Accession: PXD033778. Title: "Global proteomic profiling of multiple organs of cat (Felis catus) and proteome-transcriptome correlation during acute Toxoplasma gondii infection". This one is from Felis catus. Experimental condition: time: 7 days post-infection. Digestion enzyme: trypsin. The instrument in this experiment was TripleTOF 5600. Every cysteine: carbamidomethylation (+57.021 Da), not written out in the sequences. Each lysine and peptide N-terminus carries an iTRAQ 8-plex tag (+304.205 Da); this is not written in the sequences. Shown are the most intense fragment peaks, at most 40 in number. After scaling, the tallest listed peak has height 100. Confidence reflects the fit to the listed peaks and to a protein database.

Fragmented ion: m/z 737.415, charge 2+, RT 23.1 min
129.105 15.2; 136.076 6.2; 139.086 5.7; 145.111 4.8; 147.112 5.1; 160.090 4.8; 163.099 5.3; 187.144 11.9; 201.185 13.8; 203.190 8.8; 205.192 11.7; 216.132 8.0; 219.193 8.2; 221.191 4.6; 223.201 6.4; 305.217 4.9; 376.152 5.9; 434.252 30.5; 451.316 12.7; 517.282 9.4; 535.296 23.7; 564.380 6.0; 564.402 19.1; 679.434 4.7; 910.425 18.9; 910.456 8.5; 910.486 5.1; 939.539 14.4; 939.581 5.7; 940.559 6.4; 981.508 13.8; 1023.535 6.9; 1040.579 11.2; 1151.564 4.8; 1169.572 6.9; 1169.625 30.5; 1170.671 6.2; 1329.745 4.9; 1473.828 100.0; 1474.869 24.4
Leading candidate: ETPYDIK, probability 0.98
Elemental formula: C53[13C]14H108N14[15N]2O20; Calculated monoisotopic mass: 1472.8336 Da; Cleavages seen: 5 of 6; From protein: Epithelial cell adhesion molecule (EPCAM, A0ABI7X5K1)
Marked peaks: 136.076 -> Imm-Y | 434.252 -> b1 | 451.316 -> y1 | 535.296 -> b2 | 564.402 -> y2 | 679.434 -> y3 | 910.456 -> b5 | 939.539 -> y5 | 1023.535 -> b6 | 1040.579 -> y6 | 1473.828 -> parent